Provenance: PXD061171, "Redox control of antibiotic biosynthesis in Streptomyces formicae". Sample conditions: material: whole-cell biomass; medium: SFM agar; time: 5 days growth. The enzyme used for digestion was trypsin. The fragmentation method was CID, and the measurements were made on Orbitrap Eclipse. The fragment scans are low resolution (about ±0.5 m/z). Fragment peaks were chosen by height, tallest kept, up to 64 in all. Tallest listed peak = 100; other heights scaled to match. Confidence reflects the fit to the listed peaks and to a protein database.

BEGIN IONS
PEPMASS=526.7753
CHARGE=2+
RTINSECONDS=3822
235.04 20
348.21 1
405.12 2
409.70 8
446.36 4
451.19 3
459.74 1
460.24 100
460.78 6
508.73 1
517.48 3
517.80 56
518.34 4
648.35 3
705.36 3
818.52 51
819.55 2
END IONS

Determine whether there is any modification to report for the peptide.
Reportable modification: yes; a TMTpro tag on the N-terminus.

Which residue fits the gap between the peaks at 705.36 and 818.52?
The distance between the peaks is 113.16, which fits the residue mass of leucine or isoleucine (L/I), 113.08.

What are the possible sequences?
1) (tmtpro)-DDLGLTD: very strong, 99%

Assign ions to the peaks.
235.04 -> y2, 348.21 -> y3, 517.80 -> precursor-H2O(2+), 648.35 -> b3, 705.36 -> b4, 818.52 -> b5, 819.55 -> b5 13C

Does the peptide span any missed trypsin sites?
No.

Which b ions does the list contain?
b3, b4 and b5.

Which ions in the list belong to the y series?
y2 and y3.